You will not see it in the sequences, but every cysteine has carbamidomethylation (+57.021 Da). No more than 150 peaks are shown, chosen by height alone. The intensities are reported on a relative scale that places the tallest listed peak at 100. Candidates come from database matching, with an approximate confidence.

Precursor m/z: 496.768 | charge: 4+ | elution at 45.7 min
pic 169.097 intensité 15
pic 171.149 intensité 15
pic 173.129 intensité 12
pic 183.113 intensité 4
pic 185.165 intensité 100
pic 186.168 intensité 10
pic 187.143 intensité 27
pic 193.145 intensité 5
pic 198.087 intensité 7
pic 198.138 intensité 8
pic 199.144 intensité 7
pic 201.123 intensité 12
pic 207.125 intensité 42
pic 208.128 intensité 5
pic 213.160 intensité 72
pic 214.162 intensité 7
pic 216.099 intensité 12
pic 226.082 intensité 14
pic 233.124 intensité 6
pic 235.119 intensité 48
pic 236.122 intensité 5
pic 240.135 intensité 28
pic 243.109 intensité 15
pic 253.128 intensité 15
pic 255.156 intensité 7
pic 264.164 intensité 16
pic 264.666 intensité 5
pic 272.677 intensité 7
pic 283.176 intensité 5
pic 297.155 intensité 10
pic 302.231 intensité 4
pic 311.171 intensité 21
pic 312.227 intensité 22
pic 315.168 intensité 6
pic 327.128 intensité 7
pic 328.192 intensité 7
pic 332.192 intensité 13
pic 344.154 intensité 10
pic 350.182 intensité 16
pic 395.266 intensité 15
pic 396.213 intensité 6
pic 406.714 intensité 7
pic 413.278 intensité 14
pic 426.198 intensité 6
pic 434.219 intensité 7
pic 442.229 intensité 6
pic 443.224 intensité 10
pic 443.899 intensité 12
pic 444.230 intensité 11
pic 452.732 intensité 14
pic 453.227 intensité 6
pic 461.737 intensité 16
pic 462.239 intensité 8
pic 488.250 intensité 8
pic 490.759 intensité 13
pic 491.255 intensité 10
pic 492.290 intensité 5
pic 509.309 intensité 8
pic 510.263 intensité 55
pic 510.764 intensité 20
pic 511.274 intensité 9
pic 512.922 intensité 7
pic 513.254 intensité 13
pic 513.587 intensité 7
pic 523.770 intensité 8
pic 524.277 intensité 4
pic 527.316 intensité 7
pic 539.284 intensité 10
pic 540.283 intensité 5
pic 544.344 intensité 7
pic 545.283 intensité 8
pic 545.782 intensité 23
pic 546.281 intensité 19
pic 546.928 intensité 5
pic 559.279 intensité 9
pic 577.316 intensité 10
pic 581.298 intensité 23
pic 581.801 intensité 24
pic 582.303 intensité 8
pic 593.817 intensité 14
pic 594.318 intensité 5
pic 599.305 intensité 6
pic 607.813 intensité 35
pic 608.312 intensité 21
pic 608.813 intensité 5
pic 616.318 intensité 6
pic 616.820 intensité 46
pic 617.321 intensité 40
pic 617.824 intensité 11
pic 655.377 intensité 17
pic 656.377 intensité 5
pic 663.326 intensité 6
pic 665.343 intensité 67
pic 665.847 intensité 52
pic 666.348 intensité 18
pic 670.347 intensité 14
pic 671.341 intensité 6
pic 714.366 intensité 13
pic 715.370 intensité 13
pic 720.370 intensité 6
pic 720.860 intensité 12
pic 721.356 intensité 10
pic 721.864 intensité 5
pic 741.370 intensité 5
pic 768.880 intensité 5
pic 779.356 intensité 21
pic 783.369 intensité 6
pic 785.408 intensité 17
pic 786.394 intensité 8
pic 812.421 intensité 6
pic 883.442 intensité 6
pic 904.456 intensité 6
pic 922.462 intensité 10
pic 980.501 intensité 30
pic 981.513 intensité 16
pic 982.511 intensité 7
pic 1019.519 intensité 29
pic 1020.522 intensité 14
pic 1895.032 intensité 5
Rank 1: IVVTNQPAAAPHAHNLPHP
Certainty: 99%
Cleavages seen: 15 of 18
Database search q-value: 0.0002
From protein: LEA5 (RvY_18026-1, A0A1D1W653)
Organism: Ramazzottius varieornatus
Precursor neutral mass: 1983.043 Da
Order not shown by the fragments: I1-V2, N15-L16, H18-P19
Matched peaks:
169.097 → PA internal
171.149 → VV-CO internal
173.129 → VT-CO internal
183.113 → VT-H2O internal
185.165 → a2
186.168 → a2 M+1
198.087 → TN-H2O internal
199.144 → VV internal
201.123 → VT internal
213.160 → b2
214.162 → b2 M+1
216.099 → TN internal
235.119 → y2-H2O
236.122 → y2-H2O M+1
240.135 → PAA internal
243.109 → NQ internal
253.128 → y2
297.155 → QPA internal
311.171 → PAAA internal
312.227 → b3
315.168 → VTN internal
344.154 → TNQ internal
350.182 → y3
395.266 → b4-H2O
413.278 → b4
443.224 → VTNQ internal
443.899 → y13+++
444.230 → y13+++ M+1
453.227 → y8-NH3++
461.737 → y8++
462.239 → y8++ M+1
509.309 → b5-H2O
510.263 → y9++
510.764 → y9++ M+1
527.316 → b5
545.283 → PAAAPH internal
545.782 → y10++
546.281 → y10++ M+1
577.316 → y5
581.298 → y11++
581.801 → y11++ M+1
582.303 → y11++ M+2
616.820 → y12++
617.321 → y12++ M+1
617.824 → y12++ M+2
655.377 → b6
656.377 → b6 M+1
665.343 → y13++
665.847 → y13++ M+1
666.348 → y13++ M+2
714.366 → y6
720.860 → y14-NH3++
721.356 → y14-NH3++ M+1
721.864 → y14-NH3++ M+2
785.408 → y7
786.394 → y15++
922.462 → y8
1019.519 → y9
1020.522 → y9 M+1

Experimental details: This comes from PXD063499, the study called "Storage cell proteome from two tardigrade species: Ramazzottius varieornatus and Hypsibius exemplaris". The study covers Ramazzottius varieornatus and Hypsibius exemplaris. Two tardigrade species with different desiccation tolerance were compared by proteomics of their isolated storage cells, aiming to identify protein differences that could explain the tolerance disparity. Storage cells were isolated from starved adult animals of each species. Digestion protease: trypsin. Note that the data were acquired on Orbitrap Exploris 480 with HCD fragmentation.